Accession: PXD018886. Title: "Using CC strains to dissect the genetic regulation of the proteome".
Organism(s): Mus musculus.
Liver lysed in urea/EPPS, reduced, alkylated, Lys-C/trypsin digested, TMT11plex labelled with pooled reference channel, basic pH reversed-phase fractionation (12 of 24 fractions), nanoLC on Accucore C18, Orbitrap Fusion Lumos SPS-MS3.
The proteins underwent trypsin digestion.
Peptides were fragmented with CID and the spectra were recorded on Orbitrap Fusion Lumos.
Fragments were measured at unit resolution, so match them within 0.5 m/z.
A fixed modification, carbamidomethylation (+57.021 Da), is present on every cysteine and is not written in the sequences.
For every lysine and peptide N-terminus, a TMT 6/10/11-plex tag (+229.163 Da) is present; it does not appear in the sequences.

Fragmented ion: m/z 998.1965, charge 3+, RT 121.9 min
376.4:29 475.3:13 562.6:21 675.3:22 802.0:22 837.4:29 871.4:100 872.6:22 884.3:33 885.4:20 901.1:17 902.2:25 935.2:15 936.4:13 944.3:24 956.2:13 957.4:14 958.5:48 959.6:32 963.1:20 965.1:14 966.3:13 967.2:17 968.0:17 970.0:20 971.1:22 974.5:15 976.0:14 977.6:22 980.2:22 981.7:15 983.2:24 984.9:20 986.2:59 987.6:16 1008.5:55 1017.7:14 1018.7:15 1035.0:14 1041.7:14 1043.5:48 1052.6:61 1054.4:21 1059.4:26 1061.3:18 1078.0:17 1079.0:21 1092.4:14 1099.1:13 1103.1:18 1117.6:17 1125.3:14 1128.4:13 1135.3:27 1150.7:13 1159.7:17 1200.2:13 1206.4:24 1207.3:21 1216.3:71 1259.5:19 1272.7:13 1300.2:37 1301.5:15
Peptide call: LSDSQTM(ox)PTPWLAEMTSPVISVK
ID confidence: 95%
Next best: none
Mods: oxidation on M7 | Precursor error: -0.9 ppm | Matched intensity: 46% | Bonds covered: 13 of 22 | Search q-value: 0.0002 | Protein: Coxsackievirus and adenovirus receptor homolog (Cxadr, P97792) | Protein positions: 178-200 | Neutral mass: 2991.568 Da
Identified fragments: 376.4 [y1] | 475.3 [y2] | 675.3 [y4] | 802.0 [b12^2] | 837.4 [b13^2] | 871.4 [y6] | 902.2 [b14^2] | 944.3 [y15^2] | 958.5 [y7] | 959.6 [y7 M+1] | 1008.5 [b7] | 1052.6 [b17-H2O^2] | 1059.4 [y8] | 1061.3 [b17^2] | 1150.7 [b19-H2O^2] | 1159.7 [b19^2] | 1206.4 [b9] | 1207.3 [b9 M+1] | 1216.3 [b20^2] | 1259.5 [b21^2] | 1300.2 [b22-H2O^2]